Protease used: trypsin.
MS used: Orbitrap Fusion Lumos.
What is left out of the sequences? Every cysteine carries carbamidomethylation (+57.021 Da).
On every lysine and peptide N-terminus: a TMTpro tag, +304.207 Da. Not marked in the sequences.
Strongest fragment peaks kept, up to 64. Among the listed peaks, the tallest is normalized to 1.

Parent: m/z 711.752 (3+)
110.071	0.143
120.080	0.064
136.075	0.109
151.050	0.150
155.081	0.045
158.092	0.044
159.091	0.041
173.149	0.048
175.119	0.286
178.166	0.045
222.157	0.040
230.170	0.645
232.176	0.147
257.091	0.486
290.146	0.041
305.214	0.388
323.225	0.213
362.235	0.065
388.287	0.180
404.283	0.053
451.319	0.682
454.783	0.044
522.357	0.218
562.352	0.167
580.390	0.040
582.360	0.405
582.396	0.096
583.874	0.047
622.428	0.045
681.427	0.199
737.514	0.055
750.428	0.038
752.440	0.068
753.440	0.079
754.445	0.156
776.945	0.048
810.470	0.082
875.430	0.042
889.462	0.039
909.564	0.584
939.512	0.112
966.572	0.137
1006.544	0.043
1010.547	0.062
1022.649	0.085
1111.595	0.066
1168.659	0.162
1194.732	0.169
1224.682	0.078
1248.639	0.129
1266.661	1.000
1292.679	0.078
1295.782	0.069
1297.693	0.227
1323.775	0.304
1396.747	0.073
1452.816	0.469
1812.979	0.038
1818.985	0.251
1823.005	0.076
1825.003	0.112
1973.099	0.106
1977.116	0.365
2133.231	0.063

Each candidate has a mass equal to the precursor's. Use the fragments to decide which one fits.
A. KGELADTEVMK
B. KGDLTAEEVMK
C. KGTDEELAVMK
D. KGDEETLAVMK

Answer: B
How many b and y ions match? 8 for A, 15 for B, 6 for C and 8 for D.

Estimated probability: 0.99
Ion assignments: 305.214 is whole tag, 451.319 is y1, 562.352 is b5++, 582.360 is y2, 681.427 is y3, 737.514 is b1, 810.470 is y4, 909.564 is b3, 939.512 is y5, 1010.547 is y6, 1022.649 is b4, 1111.595 is y7, 1194.732 is b6, 1224.682 is y8, 1295.782 is a7, 1323.775 is b7, 1452.816 is b8, 2133.231 is prec